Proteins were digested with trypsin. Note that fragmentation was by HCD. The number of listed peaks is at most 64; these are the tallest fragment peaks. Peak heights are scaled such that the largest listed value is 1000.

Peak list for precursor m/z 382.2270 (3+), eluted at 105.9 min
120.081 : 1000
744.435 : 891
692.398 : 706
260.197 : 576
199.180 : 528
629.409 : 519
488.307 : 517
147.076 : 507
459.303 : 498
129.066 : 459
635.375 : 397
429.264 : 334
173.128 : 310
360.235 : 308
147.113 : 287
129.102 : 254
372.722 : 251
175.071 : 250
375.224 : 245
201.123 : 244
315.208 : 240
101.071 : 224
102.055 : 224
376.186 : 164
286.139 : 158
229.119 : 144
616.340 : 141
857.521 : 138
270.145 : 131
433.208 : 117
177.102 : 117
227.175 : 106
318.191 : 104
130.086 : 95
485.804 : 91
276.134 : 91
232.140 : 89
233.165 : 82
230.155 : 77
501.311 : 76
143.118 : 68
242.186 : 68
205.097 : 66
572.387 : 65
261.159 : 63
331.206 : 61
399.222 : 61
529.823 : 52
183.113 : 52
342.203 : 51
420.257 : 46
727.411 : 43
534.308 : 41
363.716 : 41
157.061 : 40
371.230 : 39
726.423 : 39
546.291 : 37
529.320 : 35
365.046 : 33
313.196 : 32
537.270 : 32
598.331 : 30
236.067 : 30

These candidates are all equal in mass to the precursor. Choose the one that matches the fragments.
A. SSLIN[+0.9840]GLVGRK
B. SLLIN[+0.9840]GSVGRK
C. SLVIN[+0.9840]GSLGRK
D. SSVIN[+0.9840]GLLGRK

A = SSLIN[+0.9840]GLVGRK. For the b and y ions, the match counts are 14 for A, 6 for B, 4 for C and 5 for D.

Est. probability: 0.99
Identified fragments: y7 = 744.44; y6 = 629.41; a2 = 147.08; y4 = 459.30; y8^2+ = 429.26; y3 = 360.24; y1 = 147.11; y1-18 = 129.10; y7^2+ = 372.72; b2 = 175.07; y6^2+ = 315.21; int(IN[+0.9840]G) = 286.14; y8 = 857.52; b3-18 = 270.15; y1-17 = 130.09; y9^2+ = 485.80; y4^2+ = 230.16; y5 = 572.39; int(LIN[+0.9840]G) = 399.22; int(LIN[+0.9840]) = 342.20; y7-17 = 727.41; b2-18 = 157.06; y10^2+ = 529.32; int(VGR) = 313.20